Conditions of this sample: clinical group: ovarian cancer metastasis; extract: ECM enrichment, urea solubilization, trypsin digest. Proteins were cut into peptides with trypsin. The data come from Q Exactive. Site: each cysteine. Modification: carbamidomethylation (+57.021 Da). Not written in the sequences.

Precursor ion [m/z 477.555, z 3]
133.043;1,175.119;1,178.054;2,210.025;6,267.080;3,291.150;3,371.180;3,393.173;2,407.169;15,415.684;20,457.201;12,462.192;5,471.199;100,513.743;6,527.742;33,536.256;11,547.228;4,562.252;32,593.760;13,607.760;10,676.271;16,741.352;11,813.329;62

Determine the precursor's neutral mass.
A neutral mass of 1429.643 Da follows from (m/z − 1.00728) × 3.

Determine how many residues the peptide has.
11 residues in total.

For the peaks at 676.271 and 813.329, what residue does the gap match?
A difference of 137.058 is observed; it matches histidine (H), residue mass 137.059.

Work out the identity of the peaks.
Imm-C(cam) = 133.043; b_6(2+) = 407.169; b_7-H2O(2+) = 462.192; b_7(2+) = 471.199; b_8(2+) = 527.742; b_4 = 547.228; b_9(2+) = 607.760; b_5 = 676.271; b_6 = 813.329

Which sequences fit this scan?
{"RTCEEHQLCVV": "firm"}